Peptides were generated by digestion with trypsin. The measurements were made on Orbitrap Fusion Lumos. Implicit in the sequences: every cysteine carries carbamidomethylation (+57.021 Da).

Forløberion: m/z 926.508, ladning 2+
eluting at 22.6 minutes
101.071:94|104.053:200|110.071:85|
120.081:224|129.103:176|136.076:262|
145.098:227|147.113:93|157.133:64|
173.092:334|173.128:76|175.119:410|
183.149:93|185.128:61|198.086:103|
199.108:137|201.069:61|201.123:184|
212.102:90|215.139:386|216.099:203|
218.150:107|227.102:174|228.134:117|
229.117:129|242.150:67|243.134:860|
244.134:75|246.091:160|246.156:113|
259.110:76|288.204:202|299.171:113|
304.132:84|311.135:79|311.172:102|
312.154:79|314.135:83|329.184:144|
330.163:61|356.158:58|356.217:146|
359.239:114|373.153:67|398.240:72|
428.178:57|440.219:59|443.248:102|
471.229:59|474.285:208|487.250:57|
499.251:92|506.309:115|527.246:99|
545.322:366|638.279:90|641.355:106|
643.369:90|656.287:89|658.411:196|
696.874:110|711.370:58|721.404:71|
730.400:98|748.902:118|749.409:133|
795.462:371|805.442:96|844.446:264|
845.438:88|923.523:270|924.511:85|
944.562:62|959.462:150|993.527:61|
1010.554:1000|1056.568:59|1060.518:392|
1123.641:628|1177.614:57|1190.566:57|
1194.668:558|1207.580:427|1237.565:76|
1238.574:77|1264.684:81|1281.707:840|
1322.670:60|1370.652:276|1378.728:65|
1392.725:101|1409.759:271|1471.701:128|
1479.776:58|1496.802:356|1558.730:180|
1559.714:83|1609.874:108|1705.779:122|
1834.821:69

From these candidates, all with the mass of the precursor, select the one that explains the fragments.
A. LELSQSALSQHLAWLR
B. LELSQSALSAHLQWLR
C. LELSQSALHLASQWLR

Pick A, LELSQSALSQHLAWLR.

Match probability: 99%
Fragment assignments:
101.071  imm(Q)
110.071  imm(H)
157.133  internal AL-CO
173.128  internal LS-CO
175.119  y1
185.128  internal AL
198.086  internal SQ-H2O
201.123  internal LS
215.139  a2
216.099  internal SQ
243.134  b2
288.204  y2
311.172  internal LSQ-H2O
329.184  internal LSQ
356.217  b3
443.248  b4
474.285  y3
545.322  y4
641.355  y11++
658.411  y5
696.874  y12-NH3++
711.370  b7-H2O
748.902  y13++
749.409  y13++ 13C
795.462  y6
805.442  y14++
923.523  y7
993.527  y8-NH3
1010.554  y8
1123.641  y9
1194.668  y10
1264.684  y11-NH3
1281.707  y11
1378.728  b13
1392.725  y12-NH3
1409.759  y12
1479.776  y13-NH3
1496.802  y13
1609.874  y14
Further peaks fit a co-eluting peptide: TAMNPESGGVEFSTYFTDNSHFIAR/3 at m/z 926.75, with b2 173.092, y2 246.156, b3 304.132, y3 359.239, y4 506.309, y5 643.369, y6 730.400, y7 844.446, y9 1060.518, y10 1207.580, y11 1370.652, y12 1471.701, y13 1558.730